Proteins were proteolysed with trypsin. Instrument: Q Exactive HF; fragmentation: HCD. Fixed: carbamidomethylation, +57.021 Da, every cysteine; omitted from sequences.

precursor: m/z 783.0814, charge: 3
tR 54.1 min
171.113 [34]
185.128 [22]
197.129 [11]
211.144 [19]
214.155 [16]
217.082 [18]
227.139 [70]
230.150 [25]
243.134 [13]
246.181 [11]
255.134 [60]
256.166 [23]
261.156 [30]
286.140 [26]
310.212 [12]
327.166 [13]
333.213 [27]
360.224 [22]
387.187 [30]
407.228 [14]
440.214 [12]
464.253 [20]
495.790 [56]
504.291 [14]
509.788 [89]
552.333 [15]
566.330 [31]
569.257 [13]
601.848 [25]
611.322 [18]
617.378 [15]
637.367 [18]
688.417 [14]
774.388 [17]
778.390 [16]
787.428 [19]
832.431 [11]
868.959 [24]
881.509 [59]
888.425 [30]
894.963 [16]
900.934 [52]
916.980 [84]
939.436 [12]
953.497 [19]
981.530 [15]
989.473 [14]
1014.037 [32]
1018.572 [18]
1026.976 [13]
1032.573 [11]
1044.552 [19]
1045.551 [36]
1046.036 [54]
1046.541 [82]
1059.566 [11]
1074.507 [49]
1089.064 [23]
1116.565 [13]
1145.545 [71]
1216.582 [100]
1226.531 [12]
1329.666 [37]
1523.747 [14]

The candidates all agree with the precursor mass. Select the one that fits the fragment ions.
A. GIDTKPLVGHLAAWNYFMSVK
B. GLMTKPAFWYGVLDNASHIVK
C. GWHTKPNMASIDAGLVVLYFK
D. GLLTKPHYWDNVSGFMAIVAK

Option A, GIDTKPLVGHLAAWNYFMSVK. A count of matched b and y ions gives 24 for A, 3 for B, 0 for C and 2 for D.

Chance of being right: 0.99
Explained peaks: 1216.582 (y10) | 509.788 (b10++) | 916.980 (y16++) | 1145.545 (y9) | 881.509 (b9) | 1074.507 (y8) | 1329.666 (y11) | 171.113 (b2) | 566.330 (b11++) | 387.187 (b4) | 888.425 (y7) | 333.213 (y3) | 286.140 (b3) | 230.150 (int(TK)) | 601.848 (b12++) | 868.959 (b16++) | 1089.064 (y19++) | 256.166 (int(LAA)) | 185.128 (int(LA)) | 464.253 (y4) | 211.144 (int(PL)) | 787.428 (b15++) | 1018.572 (b10) | 611.322 (y5) | 217.082 (int(DT)) | 637.367 (b13++) | 774.388 (y6) | 617.378 (int(PLVGHL)) | 504.291 (int(PLVGH)) | 1523.747 (y13) | 310.212 (int(PLV)) | 246.181 (y2)